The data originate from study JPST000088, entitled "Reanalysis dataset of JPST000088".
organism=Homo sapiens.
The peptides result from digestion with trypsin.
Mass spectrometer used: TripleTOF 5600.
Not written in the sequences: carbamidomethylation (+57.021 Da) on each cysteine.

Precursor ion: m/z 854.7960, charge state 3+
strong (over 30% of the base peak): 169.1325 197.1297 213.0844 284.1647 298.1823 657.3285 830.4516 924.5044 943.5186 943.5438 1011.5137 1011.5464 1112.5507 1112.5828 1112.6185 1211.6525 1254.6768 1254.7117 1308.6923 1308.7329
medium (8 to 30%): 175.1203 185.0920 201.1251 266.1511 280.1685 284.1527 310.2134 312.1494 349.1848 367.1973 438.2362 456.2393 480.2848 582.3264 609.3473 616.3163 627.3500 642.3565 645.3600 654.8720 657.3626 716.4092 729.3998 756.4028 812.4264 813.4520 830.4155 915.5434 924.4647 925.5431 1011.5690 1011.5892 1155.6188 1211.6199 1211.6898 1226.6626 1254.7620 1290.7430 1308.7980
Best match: SPVLTFAGGLPDVPVTSAPVTAFYR (prob. 98%)
PTMs: none | Elemental formula: C120H184N28O34 | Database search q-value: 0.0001 | Precursor neutral mass: 2561.366 Da | Order not fixed by the main ion series: S1-P2, L4-F6, P11-D12, A18-P19, T21-Y24
Peak identities:
175.1203 y1+
185.0920 b2+
266.1511 b3-H2O+
284.1647 b3+
310.2134 internal PVL
480.2848 b5-H2O+
627.3500 b6-H2O+
645.3600 b6+
657.3285 y5+
716.4092 b7+
756.4028 y6+
812.4264 b9-H2O+
830.4516 b9+
924.5044 y8+
943.5186 b10+
1011.5137 y9+
1112.5828 y10+
1155.6188 b12+
1211.6525 y11+
1254.6768 b13+
1308.6923 y12+